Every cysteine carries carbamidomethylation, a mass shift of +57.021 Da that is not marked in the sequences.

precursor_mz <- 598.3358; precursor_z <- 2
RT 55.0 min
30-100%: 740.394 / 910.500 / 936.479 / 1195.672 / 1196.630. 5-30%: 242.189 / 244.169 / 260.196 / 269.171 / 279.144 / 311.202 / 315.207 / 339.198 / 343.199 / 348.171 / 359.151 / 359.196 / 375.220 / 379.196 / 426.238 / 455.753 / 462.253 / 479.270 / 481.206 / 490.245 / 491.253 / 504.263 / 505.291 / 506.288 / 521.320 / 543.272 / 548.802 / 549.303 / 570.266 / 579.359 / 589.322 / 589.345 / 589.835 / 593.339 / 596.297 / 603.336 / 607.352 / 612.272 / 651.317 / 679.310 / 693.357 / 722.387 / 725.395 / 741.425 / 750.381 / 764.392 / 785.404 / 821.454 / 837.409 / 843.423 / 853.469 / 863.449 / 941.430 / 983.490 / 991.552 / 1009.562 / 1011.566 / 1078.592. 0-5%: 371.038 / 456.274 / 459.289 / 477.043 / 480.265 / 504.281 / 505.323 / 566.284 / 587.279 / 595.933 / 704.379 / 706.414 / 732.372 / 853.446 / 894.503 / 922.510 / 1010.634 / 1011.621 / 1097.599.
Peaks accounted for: 260.196 y2, 343.199 b4, 375.220 y3, 455.753 y8^2, 456.274 b5, 481.206 HLDD internal, 490.245 y4, 505.291 y9^2, 548.802 y10^2, 549.303 y10^2 iso1, 589.322 precursor-H2O^2, 589.835 precursor-NH3^2, 593.339 b6, 603.336 y5, 706.414 b7, 722.387 y6-H2O, 740.394 y6, 821.454 b8, 853.469 y7, 910.500 y8, 936.479 b9, 991.552 y9-H2O, 1009.562 y9, 1078.592 y10-H2O, 1195.672 precursor
Proposed peptide: VSVGIHLDDLK
Est. probability: 99%
Modified residues: none
Chemical formula: C53H90N14O17
Theoretical neutral mass: 1194.6608 Da
Precursor mass error: -3.2 ppm
Intensity explained: 55%
Bonds covered: 9 of 10
Observed mass: 1194.657 Da

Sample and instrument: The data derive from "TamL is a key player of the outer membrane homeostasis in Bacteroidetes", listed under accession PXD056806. The biological source of the sample is Flavobacterium johnsoniae. Sample details: medium: CYE medium. Protease used: trypsin. Measured on timsTOF Pro.